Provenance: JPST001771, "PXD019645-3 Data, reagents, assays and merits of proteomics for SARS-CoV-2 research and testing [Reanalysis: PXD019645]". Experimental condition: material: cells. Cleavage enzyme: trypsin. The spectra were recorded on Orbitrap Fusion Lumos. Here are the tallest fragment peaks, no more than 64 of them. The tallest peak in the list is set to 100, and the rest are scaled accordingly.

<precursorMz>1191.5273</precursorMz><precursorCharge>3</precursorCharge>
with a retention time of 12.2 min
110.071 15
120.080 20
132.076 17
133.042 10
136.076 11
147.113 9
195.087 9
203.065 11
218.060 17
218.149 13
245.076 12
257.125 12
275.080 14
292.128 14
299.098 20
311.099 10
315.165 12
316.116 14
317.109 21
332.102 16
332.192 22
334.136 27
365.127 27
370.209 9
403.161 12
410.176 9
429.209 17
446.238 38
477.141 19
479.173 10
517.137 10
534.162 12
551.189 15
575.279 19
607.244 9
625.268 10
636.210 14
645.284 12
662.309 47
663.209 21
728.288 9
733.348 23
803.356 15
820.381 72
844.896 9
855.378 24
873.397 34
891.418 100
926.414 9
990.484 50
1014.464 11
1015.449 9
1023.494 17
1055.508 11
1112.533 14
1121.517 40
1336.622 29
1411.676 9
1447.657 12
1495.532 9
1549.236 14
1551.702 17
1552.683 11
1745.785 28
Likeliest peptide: DSNC[Carbamidomethyl]GFADEYQQLSLVGHSQSQMVASASENNAK (99%)
Modifications: carbamidomethylation on C4; Chemical formula: C146H226N44O57S2; Mass error: +0.6 ppm; Intensity explained: 79%; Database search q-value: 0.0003; Residues whose order the peaks leave open: D1-S2, F6-V16, S19-Q20, S21-Q22
Fragment assignments:
110.071 15 imm(H)
120.080 20 imm(F)
132.076 17 ?
133.042 10 imm(C(cam))
136.076 11 imm(Y)
147.113 9 y1
195.087 9 int(GH)
203.065 11 b2
218.060 17 int(C[Carbamidomethyl]G)
218.149 13 y2
245.076 12 int(DE)
257.125 12 int(QQ)
275.080 14 int(NC[Carbamidomethyl])
292.128 14 int(YQ)
299.098 20 b3-H2O
311.099 10 ?
315.165 12 y3-NH3
316.116 14 int(ADE)
317.109 21 b3
332.102 16 int(NC[Carbamidomethyl]G)
332.192 22 y3
334.136 27 ?
365.127 27 int(C[Carbamidomethyl]GF)
370.209 9 int(QQL)
403.161 12 ?
410.176 9 int(GHSQ)
429.209 17 y4-NH3
446.238 38 y4
477.141 19 b4
479.173 10 int(NC[Carbamidomethyl]GF)
517.137 10 b5-NH3
534.162 12 b5
551.189 15 ?
575.279 19 y5
607.244 9 ?
625.268 10 ?
636.210 14 ?
645.284 12 y6-NH3
662.309 47 y6
663.209 21 b6-H2O
728.288 9 ?
733.348 23 y7
803.356 15 y8-NH3
820.381 72 y8
844.896 9 y16++
855.378 24 ?
873.397 34 y17++
891.418 100 y9
926.414 9 ?
990.484 50 y10
1014.464 11 y20-NH3++
1015.449 9 ?
1023.494 17 ?
1055.508 11 ?
1112.533 14 ?
1121.517 40 y11
1336.622 29 y13
1411.676 9 ?
1447.657 12 y14-NH3
1495.532 9 ?
1549.236 14 ?
1551.702 17 y15
1552.683 11 ?
1745.785 28 y17